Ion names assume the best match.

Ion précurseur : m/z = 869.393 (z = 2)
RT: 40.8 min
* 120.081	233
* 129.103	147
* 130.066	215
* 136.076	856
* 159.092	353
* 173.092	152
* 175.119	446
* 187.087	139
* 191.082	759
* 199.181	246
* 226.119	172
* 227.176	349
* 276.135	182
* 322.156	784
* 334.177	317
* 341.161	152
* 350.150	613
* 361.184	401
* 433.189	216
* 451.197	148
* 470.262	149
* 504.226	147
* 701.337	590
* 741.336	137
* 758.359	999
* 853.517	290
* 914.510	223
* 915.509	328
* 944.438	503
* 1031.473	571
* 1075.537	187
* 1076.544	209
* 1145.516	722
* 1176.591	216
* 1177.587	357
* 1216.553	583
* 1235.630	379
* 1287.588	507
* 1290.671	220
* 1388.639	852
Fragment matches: 136.076 is Imm-Y | 159.092 is Imm-W | 173.092 is int TA | 175.119 is y1+ | 322.156 is a2+ | 341.161 is int WGP | 350.150 is b2+ | 361.184 is y3+ | 433.189 is b3-H2O+ | 451.197 is b3+ | 504.226 is b4-H2O+ | 701.337 is y6+ | 741.336 is y7-NH3+ | 758.359 is y7+ | 944.438 is y8+ | 1031.473 is y9+ | 1145.516 is y10+ | 1216.553 is y11+ | 1287.588 is y12+ | 1388.639 is y13+
Sequence: YWTAANSWGPGWGER (0.99)
Mods: none | Share of listed intensity explained: 65% | Bond coverage: 10 of 14 | Residues the ladder does not order: Y1-W2, P10-W12, G13-E14

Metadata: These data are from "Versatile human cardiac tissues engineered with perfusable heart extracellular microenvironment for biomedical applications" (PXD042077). Species of origin: Sus scrofa domesticus. Peptides were generated by digestion with trypsin. Fragmentation by HCD; spectra measured on Q Exactive HF.